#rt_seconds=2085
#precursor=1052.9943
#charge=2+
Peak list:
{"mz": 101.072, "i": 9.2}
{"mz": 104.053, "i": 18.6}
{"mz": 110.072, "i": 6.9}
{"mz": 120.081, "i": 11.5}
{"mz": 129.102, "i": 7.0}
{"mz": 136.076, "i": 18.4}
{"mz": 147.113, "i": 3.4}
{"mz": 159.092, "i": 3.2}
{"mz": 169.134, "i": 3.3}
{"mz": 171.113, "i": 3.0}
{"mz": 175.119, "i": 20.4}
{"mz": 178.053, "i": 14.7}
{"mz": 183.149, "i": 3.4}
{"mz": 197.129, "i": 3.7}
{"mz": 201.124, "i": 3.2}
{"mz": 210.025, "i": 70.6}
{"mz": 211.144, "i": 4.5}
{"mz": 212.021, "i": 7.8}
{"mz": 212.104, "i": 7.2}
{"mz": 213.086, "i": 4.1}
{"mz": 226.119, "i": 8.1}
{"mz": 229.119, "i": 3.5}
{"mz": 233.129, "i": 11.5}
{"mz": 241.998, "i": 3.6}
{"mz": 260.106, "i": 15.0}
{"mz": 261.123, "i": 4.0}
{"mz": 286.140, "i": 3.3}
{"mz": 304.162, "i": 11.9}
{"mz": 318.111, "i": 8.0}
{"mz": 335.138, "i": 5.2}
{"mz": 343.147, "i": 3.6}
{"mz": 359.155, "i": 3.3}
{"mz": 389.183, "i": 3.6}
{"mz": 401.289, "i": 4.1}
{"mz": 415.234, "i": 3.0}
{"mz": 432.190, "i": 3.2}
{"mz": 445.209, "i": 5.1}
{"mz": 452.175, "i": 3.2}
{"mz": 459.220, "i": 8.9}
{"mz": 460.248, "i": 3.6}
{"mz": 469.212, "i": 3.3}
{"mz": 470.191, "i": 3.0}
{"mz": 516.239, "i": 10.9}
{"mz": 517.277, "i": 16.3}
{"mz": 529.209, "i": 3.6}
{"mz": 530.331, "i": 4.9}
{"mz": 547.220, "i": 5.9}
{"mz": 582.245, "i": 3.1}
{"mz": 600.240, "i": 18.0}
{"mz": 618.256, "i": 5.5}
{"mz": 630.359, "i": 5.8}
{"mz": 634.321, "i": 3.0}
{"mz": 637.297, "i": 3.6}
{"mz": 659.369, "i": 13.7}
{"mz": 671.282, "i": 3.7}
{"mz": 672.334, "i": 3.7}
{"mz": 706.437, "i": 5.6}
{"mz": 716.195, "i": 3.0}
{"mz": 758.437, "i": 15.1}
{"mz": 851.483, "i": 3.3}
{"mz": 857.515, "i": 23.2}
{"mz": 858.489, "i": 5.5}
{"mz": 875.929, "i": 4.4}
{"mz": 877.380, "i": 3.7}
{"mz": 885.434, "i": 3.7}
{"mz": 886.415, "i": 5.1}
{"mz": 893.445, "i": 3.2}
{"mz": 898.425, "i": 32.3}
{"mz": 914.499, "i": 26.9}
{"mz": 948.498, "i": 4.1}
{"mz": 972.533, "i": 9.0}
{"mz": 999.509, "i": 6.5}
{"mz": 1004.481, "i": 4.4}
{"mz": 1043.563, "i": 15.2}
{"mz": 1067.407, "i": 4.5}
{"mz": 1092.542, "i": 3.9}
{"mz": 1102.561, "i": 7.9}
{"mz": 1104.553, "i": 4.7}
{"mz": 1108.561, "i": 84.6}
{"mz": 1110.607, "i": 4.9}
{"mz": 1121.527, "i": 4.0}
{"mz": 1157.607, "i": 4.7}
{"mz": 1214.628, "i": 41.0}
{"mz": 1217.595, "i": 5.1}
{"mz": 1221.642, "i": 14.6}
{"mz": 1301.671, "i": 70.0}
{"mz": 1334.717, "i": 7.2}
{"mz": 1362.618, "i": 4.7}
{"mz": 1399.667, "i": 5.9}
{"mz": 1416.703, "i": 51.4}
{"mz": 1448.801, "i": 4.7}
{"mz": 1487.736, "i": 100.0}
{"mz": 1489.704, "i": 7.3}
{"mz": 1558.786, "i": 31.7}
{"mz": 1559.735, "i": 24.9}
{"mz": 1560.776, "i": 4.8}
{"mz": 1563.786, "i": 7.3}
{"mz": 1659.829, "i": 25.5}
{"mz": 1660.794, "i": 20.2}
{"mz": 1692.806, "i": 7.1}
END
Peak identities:
  175.119 y1 +R
  401.289 y3 +LL
  530.331 y4 +E
  659.369 y5 +E
  758.437 y6 +V
  857.515 y7 +V
  972.533 y8 +D
  1043.563 y9 +A
  1157.607 y10 +N
  1214.628 y11 +G
  1301.671 y12 +S
  1416.703 y13 +D
  1487.736 y14 +A
  1558.786 y15 +A
  1659.829 y16 +T
  318.111 b3 +DAM
  547.220 b5 +QT
  618.256 b6 +A
  1399.667 y13-NH3
  885.434 y17-H2O^2
  529.209 b5-H2O
  600.240 b6-H2O
  671.282 b7-H2O
  201.124 int VE-CO
  229.119 int VE
  260.106 int MQ
  286.140 int ADV
  359.155 int TAAD
  432.190 int AMQT
  101.072 Q immonium
  104.053 M immonium
Call: DAMQTAADSGNADVVEELLR (very high)
Chemical formula: C85H141N25O35S
Error: -0.1 ppm
Bond coverage: 16 of 19
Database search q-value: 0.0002
Protein match: Clathrin heavy chain (ACA1_167070, L8H0U7)
Taxon: Acanthamoeba castellanii
Measured neutral mass: 2103.974 Da

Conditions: The sample is from Acanthamoeba castellanii str. Neff. Conditions of this sample: strain: Neff; material: purified mature cyst walls. The digest was prepared with trypsin.